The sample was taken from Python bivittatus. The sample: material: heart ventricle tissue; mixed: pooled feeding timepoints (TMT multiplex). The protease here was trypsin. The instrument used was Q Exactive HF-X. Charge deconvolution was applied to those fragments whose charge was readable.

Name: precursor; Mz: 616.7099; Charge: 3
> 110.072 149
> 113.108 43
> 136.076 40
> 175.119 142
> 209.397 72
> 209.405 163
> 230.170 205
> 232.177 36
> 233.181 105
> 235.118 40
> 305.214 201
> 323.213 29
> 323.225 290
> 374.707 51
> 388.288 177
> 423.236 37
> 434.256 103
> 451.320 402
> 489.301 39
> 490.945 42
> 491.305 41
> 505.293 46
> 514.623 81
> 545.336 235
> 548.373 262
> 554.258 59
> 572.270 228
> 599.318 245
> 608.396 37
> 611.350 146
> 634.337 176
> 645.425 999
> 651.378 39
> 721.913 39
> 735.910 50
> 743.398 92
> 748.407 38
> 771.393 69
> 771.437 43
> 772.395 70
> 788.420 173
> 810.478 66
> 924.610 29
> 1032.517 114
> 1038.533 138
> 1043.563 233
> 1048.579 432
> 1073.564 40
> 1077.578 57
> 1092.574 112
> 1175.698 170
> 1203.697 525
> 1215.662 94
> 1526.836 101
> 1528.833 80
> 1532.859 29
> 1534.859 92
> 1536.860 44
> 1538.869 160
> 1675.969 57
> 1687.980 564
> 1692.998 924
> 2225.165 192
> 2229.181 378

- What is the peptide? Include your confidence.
  (+304.21)-EAEHK(+304.21)PPK(+304.21)
Certainty: high

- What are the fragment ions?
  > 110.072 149 [Imm-H]
> 113.108 43 [?]
> 136.076 40 [?]
> 175.119 142 [?]
> 209.397 72 [?]
> 209.405 163 [?]
> 230.170 205 [?]
> 232.177 36 [?]
> 233.181 105 [?]
> 235.118 40 [?]
> 305.214 201 [intact tag]
> 323.213 29 [y3 2+]
> 323.225 290 [?]
> 374.707 51 [?]
> 388.288 177 [?]
> 423.236 37 [?]
> 434.256 103 [b1]
> 451.320 402 [y1]
> 489.301 39 [?]
> 490.945 42 [?]
> 491.305 41 [?]
> 505.293 46 [b2]
> 514.623 81 [?]
> 545.336 235 [?]
> 548.373 262 [y2]
> 554.258 59 [?]
> 572.270 228 [?]
> 599.318 245 [?]
> 608.396 37 [?]
> 611.350 146 [?]
> 634.337 176 [b3]
> 645.425 999 [y3]
> 651.378 39 [?]
> 721.913 39 [?]
> 735.910 50 [?]
> 743.398 92 [a4]
> 748.407 38 [?]
> 771.393 69 [b4]
> 771.437 43 [?]
> 772.395 70 [?]
> 788.420 173 [?]
> 810.478 66 [?]
> 924.610 29 [?]
> 1032.517 114 [?]
> 1038.533 138 [?]
> 1043.563 233 [?]
> 1048.579 432 [?]
> 1073.564 40 [?]
> 1077.578 57 [?]
> 1092.574 112 [?]
> 1175.698 170 [a5]
> 1203.697 525 [b5]
> 1215.662 94 [?]
> 1526.836 101 [?]
> 1528.833 80 [?]
> 1532.859 29 [?]
> 1534.859 92 [?]
> 1536.860 44 [?]
> 1538.869 160 [?]
> 1675.969 57 [?]
> 1687.980 564 [?]
> 1692.998 924 [?]
> 2225.165 192 [?]
> 2229.181 378 [?]

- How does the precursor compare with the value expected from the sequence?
  The theoretical value, m/z 616.7102, yields a relative error of -0.4 ppm.

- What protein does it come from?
  Triadin-like (LOC103063713, A0A9F5IGV5), residues 17 to 24.

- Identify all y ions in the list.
  y1, y2 and y3.